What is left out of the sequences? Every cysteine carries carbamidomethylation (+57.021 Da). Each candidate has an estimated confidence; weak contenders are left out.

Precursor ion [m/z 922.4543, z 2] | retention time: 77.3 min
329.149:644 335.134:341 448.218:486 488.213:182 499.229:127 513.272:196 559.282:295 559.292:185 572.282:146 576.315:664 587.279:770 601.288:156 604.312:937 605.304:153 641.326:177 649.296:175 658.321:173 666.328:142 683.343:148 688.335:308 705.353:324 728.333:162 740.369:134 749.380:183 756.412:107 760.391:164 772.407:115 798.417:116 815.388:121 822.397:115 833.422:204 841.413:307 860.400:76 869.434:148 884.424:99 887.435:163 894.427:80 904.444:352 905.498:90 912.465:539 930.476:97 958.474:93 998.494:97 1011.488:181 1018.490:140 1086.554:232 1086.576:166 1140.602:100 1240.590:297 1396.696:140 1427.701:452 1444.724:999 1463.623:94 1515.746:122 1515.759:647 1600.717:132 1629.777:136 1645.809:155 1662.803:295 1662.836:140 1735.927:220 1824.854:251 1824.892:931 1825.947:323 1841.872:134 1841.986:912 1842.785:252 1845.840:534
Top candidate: GNYIGVTQANGQQLAFY
Est. probability: 0.99
Runners-up: none close
Mods: none
Elemental formula: C83H122N22O26
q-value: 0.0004
Observed mass: 1842.894 Da
Termini: one end was not made by the enzyme
Stretches of unproven order: G1-Y3, G5-V6, G11-Q12
Peak labels:
ion	m/z
b_14	1444.724
b_6	604.312
b_6-NH3	587.279
a_6	576.315
b_15	1515.759
y_2	329.149
b_4	448.218
b_14-NH3	1427.701
b_9	904.444
b_3	335.134
b_7	705.353
b_7-NH3	688.335
y_11	1240.590
b_8	833.422
y_4	513.272
b_5-NH3	488.213
y_9	1011.488
y_5	641.326
b_9-NH3	887.435
b_16-NH3	1645.809
b_16	1662.836
b_10	1018.490
y_13	1396.696

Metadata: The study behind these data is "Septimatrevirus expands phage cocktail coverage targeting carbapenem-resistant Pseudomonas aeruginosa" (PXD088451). Proteins extracted in SDT buffer at 95°C, FASP digestion with trypsin, peptides extracted with formic acid/acetonitrile into PEG-preloaded vials; nanoLC (RSLC, 2-column, 108 min) DDA on timsTOF HT. Digestion of the proteins employed trypsin. The experiment used timsTOF HT as its mass spectrometer.